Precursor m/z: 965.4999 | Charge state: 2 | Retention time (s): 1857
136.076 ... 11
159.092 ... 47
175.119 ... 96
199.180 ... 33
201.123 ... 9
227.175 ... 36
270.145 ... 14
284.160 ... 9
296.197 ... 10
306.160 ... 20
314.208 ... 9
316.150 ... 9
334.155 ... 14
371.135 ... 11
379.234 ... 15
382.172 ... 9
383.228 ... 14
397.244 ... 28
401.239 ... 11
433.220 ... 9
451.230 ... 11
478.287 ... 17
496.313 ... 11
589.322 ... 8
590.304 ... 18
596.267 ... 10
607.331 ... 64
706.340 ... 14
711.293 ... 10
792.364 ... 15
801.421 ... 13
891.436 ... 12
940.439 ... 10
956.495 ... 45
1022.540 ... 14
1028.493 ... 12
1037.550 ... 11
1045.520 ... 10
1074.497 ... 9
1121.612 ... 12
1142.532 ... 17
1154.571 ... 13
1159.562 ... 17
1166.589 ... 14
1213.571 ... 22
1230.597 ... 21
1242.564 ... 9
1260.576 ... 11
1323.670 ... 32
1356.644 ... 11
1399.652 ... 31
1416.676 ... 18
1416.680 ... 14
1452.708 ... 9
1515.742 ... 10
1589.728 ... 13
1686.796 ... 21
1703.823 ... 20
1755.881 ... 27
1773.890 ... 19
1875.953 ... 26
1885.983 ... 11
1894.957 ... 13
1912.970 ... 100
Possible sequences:
1. ILSTVWANHVSDEFRR 99%
Error: -0.2 ppm; Explained intensity: 62%; Order not shown by the fragments: S11-D12, F14-R15
Peak assignments: 175.12: y1, 478.29: y3, 607.33: y4, 1045.52: y8, 1159.56: y9, 1230.60: y10, 1416.68: y11, 1515.74: y12, 1703.82: y14, 227.18: b2, 314.21: b3, 1022.54: b9, 1121.61: b10, 1323.67: b12, 1452.71: b13, 1755.88: b15, 589.32: y4-H2O, 590.30: y4-NH3, 792.36: y6-NH3, 891.44: y7-NH3, 1028.49: y8-NH3, 1142.53: y9-NH3, 1213.57: y10-NH3, 1399.65: y11-NH3, 1686.80: y14-NH3, 296.20: b3-H2O, 397.24: b4-H2O, 496.31: b5-H2O, 199.18: a2, 956.50: precursor-H2O++, 201.12: int(LS), 401.24: int(LSTV), 433.22: int(EFR), 159.09: imm(W)

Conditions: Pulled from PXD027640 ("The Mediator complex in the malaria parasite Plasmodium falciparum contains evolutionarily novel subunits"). Source species: Plasmodium falciparum 3D7. Sample conditions: strain: 3D7; genotype: PfMed31 HA-tagged; treatment: bait: PfMed31-HA. Proteolysis: trypsin. What were the spectra measured on? Q Exactive.